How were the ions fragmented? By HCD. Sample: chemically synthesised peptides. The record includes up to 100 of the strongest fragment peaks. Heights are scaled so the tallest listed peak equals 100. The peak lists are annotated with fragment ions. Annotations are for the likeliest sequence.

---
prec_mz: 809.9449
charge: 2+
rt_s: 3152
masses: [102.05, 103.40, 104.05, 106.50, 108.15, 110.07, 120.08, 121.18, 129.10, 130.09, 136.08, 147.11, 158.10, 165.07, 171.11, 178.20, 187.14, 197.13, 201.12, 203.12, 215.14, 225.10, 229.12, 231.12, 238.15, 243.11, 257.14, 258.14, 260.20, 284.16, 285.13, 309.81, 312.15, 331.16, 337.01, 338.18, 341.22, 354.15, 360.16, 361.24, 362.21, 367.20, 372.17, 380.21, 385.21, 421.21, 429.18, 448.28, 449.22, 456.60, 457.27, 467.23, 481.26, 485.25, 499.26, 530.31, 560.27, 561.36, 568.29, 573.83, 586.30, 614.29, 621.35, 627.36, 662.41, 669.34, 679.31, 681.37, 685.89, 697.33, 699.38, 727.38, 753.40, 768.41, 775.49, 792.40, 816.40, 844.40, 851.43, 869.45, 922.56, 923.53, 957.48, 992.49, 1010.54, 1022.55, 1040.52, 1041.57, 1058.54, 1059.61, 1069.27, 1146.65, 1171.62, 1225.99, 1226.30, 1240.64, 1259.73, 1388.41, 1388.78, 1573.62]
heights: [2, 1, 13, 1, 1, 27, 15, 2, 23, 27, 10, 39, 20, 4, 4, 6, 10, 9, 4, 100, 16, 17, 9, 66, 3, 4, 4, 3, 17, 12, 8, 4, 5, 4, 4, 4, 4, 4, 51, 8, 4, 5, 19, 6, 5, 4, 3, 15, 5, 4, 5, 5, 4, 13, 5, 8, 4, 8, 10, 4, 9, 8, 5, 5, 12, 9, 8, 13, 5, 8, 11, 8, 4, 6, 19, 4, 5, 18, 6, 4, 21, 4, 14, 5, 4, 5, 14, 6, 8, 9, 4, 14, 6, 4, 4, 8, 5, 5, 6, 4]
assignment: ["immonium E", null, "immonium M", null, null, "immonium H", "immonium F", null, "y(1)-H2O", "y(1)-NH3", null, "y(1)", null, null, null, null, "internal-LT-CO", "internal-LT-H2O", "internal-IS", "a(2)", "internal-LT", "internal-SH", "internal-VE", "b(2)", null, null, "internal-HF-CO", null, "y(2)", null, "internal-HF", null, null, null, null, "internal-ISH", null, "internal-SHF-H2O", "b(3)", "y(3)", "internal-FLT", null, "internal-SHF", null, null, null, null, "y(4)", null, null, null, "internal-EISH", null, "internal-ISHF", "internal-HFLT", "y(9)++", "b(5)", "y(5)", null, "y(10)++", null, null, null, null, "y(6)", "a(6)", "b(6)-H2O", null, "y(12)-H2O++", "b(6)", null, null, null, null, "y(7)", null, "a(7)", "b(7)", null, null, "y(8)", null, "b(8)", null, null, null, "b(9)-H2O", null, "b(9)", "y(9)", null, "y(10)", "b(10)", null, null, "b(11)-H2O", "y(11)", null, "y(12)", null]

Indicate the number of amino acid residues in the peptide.
Length: 14 residues.

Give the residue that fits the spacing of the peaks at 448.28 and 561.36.
The gap amounts to 113.08; the matching residue is leucine or isoleucine (L/I) at residue mass 113.08.

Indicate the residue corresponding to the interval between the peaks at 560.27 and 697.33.
Spacing 137.06 -> histidine (H), residue mass 137.06.

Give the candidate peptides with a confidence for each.
MVEISHFLTLSTIK, very strong

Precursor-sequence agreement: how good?
With a calculated m/z of 809.9473, the error comes to -2.9 ppm.

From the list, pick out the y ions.
y1, y2, y3, y4, y5, y6, y7, y8, y9, y10, y11 and y12.

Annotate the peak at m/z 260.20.
m/z 260.20: y(2), the last 2 residues (IK), charge 1+.

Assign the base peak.
m/z 203.12 represents a(2), namely the first 2 residues (MV), charge 1+, minus CO.